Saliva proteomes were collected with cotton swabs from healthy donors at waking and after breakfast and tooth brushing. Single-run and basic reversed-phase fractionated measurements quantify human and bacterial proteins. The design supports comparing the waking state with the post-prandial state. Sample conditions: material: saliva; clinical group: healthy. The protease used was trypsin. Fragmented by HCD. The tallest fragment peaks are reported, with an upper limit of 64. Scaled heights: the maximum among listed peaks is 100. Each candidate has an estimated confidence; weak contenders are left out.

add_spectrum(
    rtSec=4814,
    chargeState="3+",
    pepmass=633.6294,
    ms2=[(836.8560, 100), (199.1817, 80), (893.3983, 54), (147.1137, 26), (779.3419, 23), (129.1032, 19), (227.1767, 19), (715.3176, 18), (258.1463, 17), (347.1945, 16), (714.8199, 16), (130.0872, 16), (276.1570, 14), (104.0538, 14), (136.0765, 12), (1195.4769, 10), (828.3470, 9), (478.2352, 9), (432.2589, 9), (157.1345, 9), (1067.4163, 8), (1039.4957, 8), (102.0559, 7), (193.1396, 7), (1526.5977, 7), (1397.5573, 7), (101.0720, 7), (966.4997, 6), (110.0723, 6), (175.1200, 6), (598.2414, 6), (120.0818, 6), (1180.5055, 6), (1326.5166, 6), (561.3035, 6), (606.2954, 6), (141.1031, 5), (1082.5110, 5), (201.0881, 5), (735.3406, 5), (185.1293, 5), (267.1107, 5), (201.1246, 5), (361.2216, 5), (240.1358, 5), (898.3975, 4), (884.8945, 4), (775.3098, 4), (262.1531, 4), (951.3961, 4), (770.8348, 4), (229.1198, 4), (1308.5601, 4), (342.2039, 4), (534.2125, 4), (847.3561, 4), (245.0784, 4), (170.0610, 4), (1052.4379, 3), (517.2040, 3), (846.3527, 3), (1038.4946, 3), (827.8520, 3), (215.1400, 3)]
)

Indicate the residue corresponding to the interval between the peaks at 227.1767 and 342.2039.
Here the gap is 115.0272, a match for asparagine (N) with deamidation with its residue mass of 115.0269.

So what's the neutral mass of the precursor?
1897.866 Da, i.e. (m/z − 1.00728) × 3.

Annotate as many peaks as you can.
m/z 147.11: y1
m/z 276.16: y2
m/z 347.19: y3
m/z 478.24: y4
m/z 606.30: y5
m/z 735.34: y6
m/z 898.40: y7
m/z 714.82: y11^2+
m/z 779.34: y12^2+
m/z 836.86: y13^2+
m/z 893.40: y14^2+
m/z 227.18: b2
m/z 342.20: b3
m/z 129.10: y1-H2O
m/z 130.09: y1-NH3
m/z 258.15: y2-H2O
m/z 770.83: y12-NH3^2+
m/z 827.85: y13-H2O^2+
m/z 828.35: y13-NH3^2+
m/z 199.18: a2
m/z 201.09: int AE
m/z 201.12: int LN[Deamidated]-CO
m/z 229.12: int LN[Deamidated]
m/z 245.08: int N[Deamidated]E
m/z 101.07: imm Q
m/z 102.06: imm E
m/z 104.05: imm M
m/z 136.08: imm Y
m/z 715.32: y11^2+ 13C

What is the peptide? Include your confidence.
1. ILN[Deamidated]EMRDQYEQMAEK (prob. 0.99)

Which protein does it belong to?
Keratin, type I cytoskeletal 16 (KRT16, P08779), residues 285 to 299.

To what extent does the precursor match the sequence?
Compared with the calculated m/z (633.6256), the error amounts to +6.0 ppm.

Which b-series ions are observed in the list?
b2 and b3.

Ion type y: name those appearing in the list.
y1, y2, y3, y4, y5, y6, y7, y11, y12, y13 and y14.